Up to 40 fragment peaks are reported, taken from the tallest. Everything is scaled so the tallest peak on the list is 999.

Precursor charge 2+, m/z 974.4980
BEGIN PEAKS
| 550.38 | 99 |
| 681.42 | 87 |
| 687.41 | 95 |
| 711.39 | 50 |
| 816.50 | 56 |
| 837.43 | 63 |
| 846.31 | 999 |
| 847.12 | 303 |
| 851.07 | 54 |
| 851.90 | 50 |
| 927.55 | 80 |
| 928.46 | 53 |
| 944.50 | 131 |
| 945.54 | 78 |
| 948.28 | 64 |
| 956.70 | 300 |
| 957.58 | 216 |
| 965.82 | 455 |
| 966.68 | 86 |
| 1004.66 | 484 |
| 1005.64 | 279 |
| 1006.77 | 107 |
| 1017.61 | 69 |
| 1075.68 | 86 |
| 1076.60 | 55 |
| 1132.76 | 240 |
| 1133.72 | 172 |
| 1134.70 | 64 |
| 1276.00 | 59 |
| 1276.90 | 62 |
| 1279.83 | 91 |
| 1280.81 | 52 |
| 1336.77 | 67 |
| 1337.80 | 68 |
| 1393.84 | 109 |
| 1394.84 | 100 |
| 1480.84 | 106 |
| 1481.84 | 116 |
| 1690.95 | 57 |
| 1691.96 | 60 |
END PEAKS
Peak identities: y4 = 550.38 | y5 = 681.42 | b8 = 816.50 | y16++ = 846.31 | b10-NH3 = 927.55 | b10-NH3 isotope = 928.46 | b10 = 944.50 | b10 isotope = 945.54 | p-H2O++ = 965.82 | y8 = 1004.66 | y8 isotope = 1005.64 | y9 = 1075.68 | y9 isotope = 1076.60 | y10 = 1132.76 | y10 isotope = 1133.72 | y11 = 1279.83 | y11 isotope = 1280.81 | y12 = 1336.77 | y12 isotope = 1337.80 | y13 = 1393.84 | y13 isotope = 1394.84 | y14 = 1480.84 | y14 isotope = 1481.84 | y16 = 1690.95 | y16 isotope = 1691.96
Proposed peptide: QEPISGGFGAPLLMFVER (99%)
Mods: none
Molecular formula: C89H138N22O25S
Calculated mass: 1946.9924 Da
Explained intensity: 72%
Cleavages seen: 10 of 17
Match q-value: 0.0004
Protein: Uncharacterized protein (CHLRE_02g111800v5, A0A2K3E312)
Residues the ladder does not order: Q1-E2, P3-I4, P11-L13, F15-R18

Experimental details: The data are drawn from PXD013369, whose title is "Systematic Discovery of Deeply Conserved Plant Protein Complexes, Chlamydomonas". The sample material stems from Chlamydomonas reinhardtii. Conditions of this sample: run type: fraction series; strain: UTEX 2337 (cell wall-less); material: whole cells; extract: nuclear extract (CelLytic PN kit); method: size exclusion fractionation (BioSep-SEC-s4000), Orbitrap Fusion; fraction: 34. Peptides were generated by digestion with trypsin. Fragment m/z values are accurate only to about 0.5.